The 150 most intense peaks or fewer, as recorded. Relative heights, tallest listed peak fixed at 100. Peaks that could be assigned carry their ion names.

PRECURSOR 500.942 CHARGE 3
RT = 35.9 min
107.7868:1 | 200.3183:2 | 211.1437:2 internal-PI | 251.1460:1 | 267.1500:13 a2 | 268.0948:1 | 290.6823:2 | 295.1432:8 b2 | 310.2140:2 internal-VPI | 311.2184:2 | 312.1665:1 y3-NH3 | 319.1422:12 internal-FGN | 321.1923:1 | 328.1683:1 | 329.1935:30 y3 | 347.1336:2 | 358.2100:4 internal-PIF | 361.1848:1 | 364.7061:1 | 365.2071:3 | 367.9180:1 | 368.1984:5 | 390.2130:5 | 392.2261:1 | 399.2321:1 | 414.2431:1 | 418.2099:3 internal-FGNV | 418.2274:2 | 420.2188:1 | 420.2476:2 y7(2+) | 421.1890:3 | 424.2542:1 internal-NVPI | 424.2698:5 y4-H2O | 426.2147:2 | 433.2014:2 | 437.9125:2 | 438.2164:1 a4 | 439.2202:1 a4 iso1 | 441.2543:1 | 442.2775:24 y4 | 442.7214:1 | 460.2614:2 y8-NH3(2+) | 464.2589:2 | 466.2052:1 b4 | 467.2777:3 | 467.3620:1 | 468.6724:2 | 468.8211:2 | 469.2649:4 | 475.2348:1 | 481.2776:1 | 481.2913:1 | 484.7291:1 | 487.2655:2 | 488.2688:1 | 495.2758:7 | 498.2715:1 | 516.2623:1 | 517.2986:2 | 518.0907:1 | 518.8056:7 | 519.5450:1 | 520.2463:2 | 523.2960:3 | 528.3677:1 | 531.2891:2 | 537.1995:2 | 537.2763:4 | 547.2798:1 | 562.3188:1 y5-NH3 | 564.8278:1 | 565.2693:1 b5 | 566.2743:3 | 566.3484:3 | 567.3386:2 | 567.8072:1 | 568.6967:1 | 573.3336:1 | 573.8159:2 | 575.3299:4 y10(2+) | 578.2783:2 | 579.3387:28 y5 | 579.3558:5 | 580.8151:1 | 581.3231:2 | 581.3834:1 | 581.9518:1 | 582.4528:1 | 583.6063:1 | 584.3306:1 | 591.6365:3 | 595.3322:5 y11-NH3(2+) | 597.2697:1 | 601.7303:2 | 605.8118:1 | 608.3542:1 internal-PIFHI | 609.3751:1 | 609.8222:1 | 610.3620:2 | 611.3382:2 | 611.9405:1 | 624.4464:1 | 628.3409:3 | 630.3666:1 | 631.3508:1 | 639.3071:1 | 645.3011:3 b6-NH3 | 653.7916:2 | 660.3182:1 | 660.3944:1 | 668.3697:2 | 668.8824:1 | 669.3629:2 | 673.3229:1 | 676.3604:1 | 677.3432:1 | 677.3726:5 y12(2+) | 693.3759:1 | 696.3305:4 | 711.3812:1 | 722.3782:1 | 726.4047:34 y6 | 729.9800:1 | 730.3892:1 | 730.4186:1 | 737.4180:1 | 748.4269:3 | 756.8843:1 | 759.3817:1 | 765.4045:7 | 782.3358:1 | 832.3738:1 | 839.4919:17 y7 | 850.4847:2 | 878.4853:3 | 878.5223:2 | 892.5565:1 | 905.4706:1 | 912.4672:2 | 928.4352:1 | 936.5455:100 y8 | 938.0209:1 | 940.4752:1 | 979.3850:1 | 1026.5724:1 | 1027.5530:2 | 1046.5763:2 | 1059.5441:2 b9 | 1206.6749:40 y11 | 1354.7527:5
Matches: {"FFGNVPIFHIPGR": "99%"}
Calculated monoisotopic mass: 1499.8038 Da | Explained intensity: 63% | Cleavages seen: 10 of 12 | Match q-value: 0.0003 | Residues whose order the peaks leave open: P11-R13

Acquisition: The sample material stems from Mus musculus. Experimental condition: material: bone marrow myeloma cells; treatment: immunoprecipitation with anti-YBX1 antibody; extract: YBX1 immunoprecipitate, in-gel trypsin digest. Protease: trypsin. MS/MS on Q Exactive HF, fragmentation by CID.